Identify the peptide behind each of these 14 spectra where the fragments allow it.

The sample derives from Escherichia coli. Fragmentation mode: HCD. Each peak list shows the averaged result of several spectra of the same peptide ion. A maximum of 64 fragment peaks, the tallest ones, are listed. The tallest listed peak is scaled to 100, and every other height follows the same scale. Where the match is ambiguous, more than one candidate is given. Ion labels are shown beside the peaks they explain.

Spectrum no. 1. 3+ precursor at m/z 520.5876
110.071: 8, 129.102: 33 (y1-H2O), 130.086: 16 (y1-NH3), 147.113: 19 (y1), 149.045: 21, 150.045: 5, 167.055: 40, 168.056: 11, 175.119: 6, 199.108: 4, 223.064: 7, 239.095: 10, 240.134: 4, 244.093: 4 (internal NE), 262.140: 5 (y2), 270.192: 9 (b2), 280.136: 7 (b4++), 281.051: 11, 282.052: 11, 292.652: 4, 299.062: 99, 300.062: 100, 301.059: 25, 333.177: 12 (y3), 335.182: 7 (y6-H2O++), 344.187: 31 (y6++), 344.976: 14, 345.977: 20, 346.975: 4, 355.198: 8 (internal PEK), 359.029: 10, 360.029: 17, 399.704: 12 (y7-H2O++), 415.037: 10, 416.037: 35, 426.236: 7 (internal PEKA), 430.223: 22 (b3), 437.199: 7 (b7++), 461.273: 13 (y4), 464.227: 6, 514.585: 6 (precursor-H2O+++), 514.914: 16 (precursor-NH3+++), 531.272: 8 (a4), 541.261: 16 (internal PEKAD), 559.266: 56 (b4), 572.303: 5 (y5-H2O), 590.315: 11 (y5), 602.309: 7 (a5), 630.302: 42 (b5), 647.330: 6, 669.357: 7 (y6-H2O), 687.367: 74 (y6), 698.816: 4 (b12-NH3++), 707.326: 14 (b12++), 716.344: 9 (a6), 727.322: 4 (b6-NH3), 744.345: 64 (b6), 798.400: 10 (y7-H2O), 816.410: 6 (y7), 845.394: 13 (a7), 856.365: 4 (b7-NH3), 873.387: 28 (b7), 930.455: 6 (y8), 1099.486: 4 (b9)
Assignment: RLC(+57.02)EANEPEKADK (very strong)
Bonds covered: 11 of 12 | Protein match: Uncharacterized protein YebO (yebO, P64499) | Residues: 62-74 | Stretches of unproven order: R1-L2

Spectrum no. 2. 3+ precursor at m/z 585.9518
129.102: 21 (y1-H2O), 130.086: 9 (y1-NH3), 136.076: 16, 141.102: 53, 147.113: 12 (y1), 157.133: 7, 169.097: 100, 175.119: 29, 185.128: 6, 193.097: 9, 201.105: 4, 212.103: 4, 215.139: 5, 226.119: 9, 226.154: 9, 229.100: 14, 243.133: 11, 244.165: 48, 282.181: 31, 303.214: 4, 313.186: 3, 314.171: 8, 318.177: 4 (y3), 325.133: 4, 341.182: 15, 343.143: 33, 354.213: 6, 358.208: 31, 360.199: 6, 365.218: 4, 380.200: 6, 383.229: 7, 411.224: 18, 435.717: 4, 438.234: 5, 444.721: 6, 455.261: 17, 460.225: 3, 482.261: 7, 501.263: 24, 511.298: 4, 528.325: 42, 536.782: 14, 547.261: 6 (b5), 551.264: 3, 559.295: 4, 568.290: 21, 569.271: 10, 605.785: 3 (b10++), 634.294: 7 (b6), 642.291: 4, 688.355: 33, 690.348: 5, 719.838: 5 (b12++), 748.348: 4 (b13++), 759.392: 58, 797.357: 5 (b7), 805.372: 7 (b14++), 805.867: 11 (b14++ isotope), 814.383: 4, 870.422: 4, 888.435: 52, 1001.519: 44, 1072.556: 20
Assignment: RGGFESYQERVEGNK (strong)
Bonds covered: 7 of 14 | Protein match: Catalase HPII (katE, P21179) | Residues: 479-493 | Stretches of unproven order: R1-E5, Q8-R10, V11-E12

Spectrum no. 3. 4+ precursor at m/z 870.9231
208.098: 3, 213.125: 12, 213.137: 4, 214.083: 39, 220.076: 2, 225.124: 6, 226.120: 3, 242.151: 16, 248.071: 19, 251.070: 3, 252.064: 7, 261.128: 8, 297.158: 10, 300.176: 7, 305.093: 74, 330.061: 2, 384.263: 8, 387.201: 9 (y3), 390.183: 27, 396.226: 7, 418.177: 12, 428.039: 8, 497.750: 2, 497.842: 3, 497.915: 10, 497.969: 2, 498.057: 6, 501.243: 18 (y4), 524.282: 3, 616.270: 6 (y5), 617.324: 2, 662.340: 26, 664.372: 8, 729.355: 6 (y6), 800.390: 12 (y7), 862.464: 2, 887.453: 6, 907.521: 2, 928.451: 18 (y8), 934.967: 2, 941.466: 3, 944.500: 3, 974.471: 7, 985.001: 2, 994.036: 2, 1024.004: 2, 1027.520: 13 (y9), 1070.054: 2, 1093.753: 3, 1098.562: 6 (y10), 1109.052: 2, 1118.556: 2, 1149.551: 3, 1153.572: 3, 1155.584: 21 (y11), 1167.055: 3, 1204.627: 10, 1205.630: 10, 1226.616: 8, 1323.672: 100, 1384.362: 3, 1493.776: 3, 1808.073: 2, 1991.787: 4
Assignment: RTNAAT(+79.97)VAVIQDALKS(+79.97)C(+57.02)GLPVGAVQAIDNPDR (weak) / RT(+79.97)NAATVAVIQDALKS(+79.97)C(+57.02)GLPVGAVQAIDNPDR (weak) / RT(+79.97)NAAT(+79.97)VAVIQDALKSC(+57.02)GLPVGAVQAIDNPDR (very weak)
The fragments leave the site open.

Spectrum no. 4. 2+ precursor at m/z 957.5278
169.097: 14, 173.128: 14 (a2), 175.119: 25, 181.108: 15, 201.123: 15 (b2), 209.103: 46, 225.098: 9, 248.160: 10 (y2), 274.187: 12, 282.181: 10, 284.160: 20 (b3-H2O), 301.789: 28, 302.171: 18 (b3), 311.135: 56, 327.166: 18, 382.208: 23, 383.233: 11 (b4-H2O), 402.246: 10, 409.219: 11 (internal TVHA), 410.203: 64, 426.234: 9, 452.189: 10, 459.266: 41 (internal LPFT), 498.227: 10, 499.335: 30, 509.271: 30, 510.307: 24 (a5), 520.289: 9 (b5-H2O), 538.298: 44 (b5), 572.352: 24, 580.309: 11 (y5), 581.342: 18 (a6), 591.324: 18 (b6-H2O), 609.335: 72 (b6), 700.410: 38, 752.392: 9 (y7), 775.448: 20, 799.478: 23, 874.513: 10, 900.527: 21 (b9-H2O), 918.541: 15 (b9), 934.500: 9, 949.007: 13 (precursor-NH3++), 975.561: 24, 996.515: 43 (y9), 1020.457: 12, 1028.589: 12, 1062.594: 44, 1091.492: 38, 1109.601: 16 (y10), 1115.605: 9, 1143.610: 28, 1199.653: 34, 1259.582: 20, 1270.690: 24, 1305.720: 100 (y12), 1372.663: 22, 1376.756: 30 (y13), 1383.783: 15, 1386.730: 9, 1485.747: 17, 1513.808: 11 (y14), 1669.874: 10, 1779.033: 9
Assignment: SLTVHAPVLPFTAGQFTK (very strong)
Bonds covered: 10 of 17 | Protein match: Flavodoxin/ferredoxin--NADP reductase (fpr, P28861) | Residues: 21-38 | Stretches of unproven order: S1-L2, P7-V8, P10-F11, T12-A13, G14-F16, T17-K18

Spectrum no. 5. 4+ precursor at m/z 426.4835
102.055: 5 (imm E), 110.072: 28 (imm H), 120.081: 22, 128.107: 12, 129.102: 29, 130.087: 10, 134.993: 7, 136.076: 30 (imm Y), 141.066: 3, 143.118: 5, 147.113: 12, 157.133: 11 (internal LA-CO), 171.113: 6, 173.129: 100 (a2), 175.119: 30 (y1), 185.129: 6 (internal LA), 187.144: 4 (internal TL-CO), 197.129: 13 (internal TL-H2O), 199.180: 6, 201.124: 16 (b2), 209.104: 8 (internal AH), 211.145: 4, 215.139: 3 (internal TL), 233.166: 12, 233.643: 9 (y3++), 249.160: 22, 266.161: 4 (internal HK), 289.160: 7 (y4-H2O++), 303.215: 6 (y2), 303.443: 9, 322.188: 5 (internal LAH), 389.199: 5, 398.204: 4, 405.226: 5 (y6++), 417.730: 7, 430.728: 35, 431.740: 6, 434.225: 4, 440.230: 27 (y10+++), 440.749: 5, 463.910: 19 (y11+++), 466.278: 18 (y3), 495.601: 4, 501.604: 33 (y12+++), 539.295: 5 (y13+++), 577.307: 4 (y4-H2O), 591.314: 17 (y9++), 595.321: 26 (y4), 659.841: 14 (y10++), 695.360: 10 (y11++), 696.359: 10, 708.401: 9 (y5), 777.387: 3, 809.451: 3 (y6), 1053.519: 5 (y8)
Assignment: SLLAHKDETLEYKR (very strong)
Bonds covered: 12 of 13 | Stretches of unproven order: D7-E8

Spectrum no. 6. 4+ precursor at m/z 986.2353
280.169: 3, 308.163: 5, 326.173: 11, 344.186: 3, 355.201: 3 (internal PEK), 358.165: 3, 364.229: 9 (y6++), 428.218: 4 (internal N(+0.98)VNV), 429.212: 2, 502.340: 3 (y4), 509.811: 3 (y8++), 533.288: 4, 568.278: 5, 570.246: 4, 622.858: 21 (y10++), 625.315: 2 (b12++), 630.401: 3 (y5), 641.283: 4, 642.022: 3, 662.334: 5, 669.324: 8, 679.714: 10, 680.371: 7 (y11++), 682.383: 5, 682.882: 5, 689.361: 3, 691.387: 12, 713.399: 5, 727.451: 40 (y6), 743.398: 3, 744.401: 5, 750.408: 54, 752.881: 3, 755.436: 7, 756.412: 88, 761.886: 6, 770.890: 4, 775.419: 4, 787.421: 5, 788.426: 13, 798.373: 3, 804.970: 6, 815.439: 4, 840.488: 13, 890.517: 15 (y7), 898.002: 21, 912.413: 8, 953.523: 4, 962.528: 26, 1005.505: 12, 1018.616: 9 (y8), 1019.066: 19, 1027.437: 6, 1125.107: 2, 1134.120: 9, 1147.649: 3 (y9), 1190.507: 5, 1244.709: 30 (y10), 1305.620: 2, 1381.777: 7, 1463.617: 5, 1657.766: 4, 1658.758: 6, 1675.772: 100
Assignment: SIEGGQHLN(+0.98)VNVMNREMLLDAMEN(+0.98)PEKYPQLTIR (very weak) / SIEGGQHLNVN(+0.98)VMNREMLLDAMEN(+0.98)PEKYPQLTIR (very weak) / SIEGGQHLNVN(+0.98)VMN(+0.98)REMLLDAMENPEKYPQLTIR (very weak) / SIEGGQHLN(+0.98)VNVMN(+0.98)REMLLDAMENPEKYPQLTIR (very weak)
The fragments leave the site open.

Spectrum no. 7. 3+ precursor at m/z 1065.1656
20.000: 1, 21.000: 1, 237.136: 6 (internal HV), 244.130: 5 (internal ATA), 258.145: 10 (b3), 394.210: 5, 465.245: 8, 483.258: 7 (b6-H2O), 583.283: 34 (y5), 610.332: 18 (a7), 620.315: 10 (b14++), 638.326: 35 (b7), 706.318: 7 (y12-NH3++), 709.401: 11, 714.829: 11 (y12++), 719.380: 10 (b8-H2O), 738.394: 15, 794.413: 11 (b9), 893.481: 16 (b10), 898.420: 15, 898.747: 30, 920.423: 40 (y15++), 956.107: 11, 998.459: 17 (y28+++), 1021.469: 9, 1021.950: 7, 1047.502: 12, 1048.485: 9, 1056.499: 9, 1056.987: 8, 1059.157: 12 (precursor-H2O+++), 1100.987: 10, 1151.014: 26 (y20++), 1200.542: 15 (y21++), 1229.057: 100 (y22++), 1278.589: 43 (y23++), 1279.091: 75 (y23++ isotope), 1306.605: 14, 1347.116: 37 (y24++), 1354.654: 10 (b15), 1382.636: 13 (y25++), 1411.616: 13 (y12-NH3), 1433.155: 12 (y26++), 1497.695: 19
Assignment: SIGATAHVGVTASSDTFYPGQERYDTYSGR (strong)
Bonds covered: 13 of 29 | Stretches of unproven order: S1-I2, T11-S14, T16-Y18, P19-D25, T26-R30

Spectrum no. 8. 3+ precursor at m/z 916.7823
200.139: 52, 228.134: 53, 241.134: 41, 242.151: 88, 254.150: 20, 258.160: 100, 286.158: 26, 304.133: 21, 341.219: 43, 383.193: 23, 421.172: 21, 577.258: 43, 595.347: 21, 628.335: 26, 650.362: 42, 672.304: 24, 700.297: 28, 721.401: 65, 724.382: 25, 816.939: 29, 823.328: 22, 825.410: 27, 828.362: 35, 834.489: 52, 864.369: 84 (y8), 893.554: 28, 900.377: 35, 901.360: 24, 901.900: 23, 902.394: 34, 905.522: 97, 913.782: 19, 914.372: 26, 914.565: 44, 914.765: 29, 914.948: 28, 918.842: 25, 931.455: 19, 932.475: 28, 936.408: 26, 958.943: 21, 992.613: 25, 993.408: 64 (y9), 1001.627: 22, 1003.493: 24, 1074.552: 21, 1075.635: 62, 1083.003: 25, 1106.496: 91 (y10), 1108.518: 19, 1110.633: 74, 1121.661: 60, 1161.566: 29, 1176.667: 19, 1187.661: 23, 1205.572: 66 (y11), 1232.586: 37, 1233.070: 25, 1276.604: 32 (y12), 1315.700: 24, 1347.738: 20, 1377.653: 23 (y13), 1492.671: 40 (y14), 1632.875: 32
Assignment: SHYQTGLKN(+0.98)LLDTAVLEGTDEESAR (strong)
Bonds covered: 7 of 24 | Protein match: Magnesium-transporting ATPase, P-type 1 (mgtA, P0ABB8) | Residues: 407-431 | Stretches of unproven order: S1-L11, G18-R25

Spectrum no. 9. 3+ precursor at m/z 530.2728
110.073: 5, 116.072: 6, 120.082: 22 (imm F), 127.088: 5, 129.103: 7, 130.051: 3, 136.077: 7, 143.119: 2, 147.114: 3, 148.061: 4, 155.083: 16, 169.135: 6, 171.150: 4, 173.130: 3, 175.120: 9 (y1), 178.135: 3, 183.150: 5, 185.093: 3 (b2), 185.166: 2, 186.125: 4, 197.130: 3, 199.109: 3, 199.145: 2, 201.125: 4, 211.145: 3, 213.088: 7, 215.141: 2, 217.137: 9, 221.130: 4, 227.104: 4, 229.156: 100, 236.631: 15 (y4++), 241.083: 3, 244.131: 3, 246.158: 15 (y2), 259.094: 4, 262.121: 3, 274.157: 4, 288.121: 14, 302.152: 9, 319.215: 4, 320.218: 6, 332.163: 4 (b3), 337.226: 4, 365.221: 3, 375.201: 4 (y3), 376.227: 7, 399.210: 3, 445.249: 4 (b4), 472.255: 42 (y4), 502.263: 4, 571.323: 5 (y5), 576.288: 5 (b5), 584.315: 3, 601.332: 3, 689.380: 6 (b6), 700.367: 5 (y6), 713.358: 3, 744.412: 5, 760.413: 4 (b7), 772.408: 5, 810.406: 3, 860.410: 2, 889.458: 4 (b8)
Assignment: SPFIMLAEEVPEAR (very strong)
Bonds covered: 12 of 13 | Stretches of unproven order: S1-P2

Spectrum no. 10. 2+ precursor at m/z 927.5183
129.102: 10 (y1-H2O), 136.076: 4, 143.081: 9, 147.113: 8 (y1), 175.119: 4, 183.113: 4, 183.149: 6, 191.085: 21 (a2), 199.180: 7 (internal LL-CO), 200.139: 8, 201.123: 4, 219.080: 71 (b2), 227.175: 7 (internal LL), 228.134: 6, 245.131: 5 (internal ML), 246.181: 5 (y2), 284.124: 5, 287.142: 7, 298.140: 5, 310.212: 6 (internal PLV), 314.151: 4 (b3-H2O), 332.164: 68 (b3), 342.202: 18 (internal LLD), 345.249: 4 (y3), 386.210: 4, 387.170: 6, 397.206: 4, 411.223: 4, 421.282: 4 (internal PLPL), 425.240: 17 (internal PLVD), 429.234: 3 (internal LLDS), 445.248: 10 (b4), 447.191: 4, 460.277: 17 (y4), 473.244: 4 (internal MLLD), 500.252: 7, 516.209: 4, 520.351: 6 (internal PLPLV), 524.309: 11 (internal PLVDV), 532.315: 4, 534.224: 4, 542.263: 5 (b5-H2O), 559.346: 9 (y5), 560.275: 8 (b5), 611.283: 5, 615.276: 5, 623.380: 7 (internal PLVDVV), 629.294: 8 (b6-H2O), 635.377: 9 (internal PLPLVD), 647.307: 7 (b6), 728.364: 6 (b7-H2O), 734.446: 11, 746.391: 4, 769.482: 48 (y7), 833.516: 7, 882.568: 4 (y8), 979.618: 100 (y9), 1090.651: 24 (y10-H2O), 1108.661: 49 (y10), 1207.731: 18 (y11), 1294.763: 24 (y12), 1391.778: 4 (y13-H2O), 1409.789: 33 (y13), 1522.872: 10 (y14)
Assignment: SMLLDSVEPLPLVDVVK (very strong)
Bonds covered: 14 of 16 | Protein match: Fructose-1-phosphate phosphatase YqaB (yqaB, P77475) | Residues: 81-97 | Stretches of unproven order: S1-M2, P11-L12

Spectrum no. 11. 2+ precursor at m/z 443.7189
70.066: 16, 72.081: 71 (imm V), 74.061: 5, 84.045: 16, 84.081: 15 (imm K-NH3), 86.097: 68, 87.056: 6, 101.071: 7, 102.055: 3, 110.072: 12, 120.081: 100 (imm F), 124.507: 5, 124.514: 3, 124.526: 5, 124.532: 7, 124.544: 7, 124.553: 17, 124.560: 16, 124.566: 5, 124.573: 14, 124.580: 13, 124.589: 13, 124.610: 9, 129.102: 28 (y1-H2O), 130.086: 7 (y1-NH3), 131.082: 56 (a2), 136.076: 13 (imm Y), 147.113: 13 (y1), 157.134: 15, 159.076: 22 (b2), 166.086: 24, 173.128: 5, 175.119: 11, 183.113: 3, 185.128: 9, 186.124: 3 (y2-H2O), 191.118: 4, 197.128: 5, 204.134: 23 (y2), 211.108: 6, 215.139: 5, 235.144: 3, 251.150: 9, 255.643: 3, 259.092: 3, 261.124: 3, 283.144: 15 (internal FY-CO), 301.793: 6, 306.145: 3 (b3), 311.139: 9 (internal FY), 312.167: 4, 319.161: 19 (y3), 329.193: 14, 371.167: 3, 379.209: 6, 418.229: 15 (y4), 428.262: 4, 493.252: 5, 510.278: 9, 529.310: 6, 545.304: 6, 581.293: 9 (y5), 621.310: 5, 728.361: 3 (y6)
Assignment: SAFYVDGK (very strong)
Bonds covered: 6 of 7 | Protein match: DNA topoisomerase 1 (topA, P06612) | Residues: 852-859 | Stretches of unproven order: S1-A2

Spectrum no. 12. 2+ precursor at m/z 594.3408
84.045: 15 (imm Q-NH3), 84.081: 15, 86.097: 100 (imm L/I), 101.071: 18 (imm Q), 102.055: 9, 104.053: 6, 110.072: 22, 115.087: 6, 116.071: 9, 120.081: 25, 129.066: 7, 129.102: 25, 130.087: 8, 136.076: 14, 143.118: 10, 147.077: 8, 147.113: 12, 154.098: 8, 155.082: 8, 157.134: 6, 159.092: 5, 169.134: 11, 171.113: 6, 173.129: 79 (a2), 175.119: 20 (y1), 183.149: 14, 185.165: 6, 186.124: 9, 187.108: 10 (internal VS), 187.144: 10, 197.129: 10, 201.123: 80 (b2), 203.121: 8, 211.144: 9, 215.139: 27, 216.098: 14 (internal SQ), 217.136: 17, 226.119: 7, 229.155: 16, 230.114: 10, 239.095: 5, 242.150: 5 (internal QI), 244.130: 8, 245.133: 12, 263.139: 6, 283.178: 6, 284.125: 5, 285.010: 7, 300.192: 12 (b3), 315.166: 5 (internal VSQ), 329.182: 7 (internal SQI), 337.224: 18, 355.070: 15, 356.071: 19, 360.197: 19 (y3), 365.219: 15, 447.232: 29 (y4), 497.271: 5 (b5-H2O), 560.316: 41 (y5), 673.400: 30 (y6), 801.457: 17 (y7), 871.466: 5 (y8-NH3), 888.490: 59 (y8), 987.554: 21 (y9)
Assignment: SLVSQILSGQR (very strong)
Bonds covered: 8 of 10 | Stretches of unproven order: S1-L2, G9-Q10

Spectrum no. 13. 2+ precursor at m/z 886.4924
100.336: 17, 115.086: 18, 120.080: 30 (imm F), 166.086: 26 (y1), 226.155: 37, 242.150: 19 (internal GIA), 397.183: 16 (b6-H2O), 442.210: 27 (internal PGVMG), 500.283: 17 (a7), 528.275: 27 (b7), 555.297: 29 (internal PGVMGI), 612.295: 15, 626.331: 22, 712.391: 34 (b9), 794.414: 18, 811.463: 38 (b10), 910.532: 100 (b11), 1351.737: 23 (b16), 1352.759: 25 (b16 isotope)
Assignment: SGVGGGILAVVPGVMGIAAF (strong)
Bonds covered: 6 of 19 | Protein match: Glutaminase 1 (glsA1, P77454) | Residues: 260-279 | Stretches of unproven order: S1-I7, L8-A9, P12-G16, I17-A19

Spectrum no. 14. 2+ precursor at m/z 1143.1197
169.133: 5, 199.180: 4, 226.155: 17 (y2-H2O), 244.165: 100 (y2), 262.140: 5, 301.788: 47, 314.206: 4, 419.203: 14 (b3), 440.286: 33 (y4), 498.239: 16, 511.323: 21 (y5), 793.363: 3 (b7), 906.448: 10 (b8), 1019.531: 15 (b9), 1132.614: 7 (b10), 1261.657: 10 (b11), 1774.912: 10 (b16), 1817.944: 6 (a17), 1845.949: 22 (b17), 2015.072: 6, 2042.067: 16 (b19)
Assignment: RFDTAAMLILEANNTIAPVPK (strong)
Bonds covered: 9 of 20 | Protein match: Probable L,D-transpeptidase YnhG (ynhG, P76193) | Residues: 57-77 | Stretches of unproven order: R1-D3, T4-M7, A12-I16, P18-V19, P20-K21